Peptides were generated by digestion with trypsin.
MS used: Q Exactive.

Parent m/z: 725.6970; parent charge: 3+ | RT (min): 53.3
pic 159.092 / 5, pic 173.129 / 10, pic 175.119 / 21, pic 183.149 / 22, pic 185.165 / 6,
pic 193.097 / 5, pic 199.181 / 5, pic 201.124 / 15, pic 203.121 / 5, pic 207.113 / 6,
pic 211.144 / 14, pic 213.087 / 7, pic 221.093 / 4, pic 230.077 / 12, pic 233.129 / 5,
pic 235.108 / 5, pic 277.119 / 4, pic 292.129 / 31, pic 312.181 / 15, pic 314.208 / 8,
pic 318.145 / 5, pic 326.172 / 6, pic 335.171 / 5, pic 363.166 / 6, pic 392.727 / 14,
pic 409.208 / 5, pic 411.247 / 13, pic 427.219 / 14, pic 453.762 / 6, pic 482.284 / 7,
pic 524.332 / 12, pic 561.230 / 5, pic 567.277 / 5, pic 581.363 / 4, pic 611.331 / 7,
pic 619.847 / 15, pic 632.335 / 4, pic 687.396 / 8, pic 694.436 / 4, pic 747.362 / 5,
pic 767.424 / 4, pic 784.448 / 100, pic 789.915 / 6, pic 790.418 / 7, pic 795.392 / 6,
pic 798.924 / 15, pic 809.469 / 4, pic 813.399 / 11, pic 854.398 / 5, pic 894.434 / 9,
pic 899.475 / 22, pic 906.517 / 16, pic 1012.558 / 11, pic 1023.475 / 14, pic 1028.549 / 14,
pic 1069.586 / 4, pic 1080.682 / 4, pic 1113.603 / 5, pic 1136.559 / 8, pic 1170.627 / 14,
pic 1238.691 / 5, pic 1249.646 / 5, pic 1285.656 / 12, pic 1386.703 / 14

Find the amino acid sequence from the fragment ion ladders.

For the precursor at m/z 725.6970 in charge state 3+, the neutral mass is 2174.069 Da.

y ions in order from the C-terminus, measured from water plus a proton (19.018):
y1 175.119: +156.101 = R
y2 312.181: +137.062 = H
y3 411.247: +99.066 = V
y4 524.332: +113.085 = L/I
y5 687.396: +163.064 = Y
y6 784.448: +97.052 = P
y7 899.475: +115.027 = D
y8 1012.558: +113.083 = L/I
y9 1113.603: +101.045 = T
y10 1170.627: +57.024 = G
y11 1285.656: +115.029 = D
y12 1386.703: +101.047 = T
Interval from the last y ion to the full peptide (MH+): 788.37 = an open gap

b series, N-terminal residue first, counted from a proton (1.007):
b? 292.129: +291.122 = a mass that would fit Q + Y
b? 363.166: +71.037 = A

The complement of y 1386.703 lies 426.21 from b 363.166: an open gap

From these steps alone: <gap 291.122>A<gap 426.21>TDGTLDPYLVHR. Leu and Ile weigh the same, so both are written L.

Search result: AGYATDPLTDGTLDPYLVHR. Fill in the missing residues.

291.122 Da is AGY, whose residues add up to 291.122.
426.21 Da is TDPL, whose residues add up to 426.211.
Calculated mass 2174.064 Da; observed 2174.069 Da.

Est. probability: 0.99
Fragment assignments:
- y1, 175.119
- y2, 312.181
- y3, 411.247
- y4, 524.332
- y5, 687.396
- y6, 784.448
- y6²⁺, 392.727
- y7, 899.475
- y8, 1012.558
- y9, 1113.603
- y10, 1170.627
- y11, 1285.656
- y12, 1386.703
- y14²⁺, 798.924
- b3, 292.129
- b4, 363.166
- y6-NH3, 767.424
- y14-H2O²⁺, 789.915
- y14-NH3²⁺, 790.418
- b6-H2O, 561.230
- a4, 335.171
- int PL-CO, 183.149
- int GY-CO, 193.097
- int YA-CO, 207.113
- int PL, 211.144
- int DP, 213.087
- int GY, 221.093
- int YA, 235.108
- int DPL, 326.172
- int TDPL, 427.219
Apparently also in the isolation window: TVLIEFDSVEAAR (2+, m/z 725.38): b2 201.124, b3 314.208, y6 632.335, y7 747.362, y8 894.434, y9 1023.475, y10 1136.559, y11 1249.646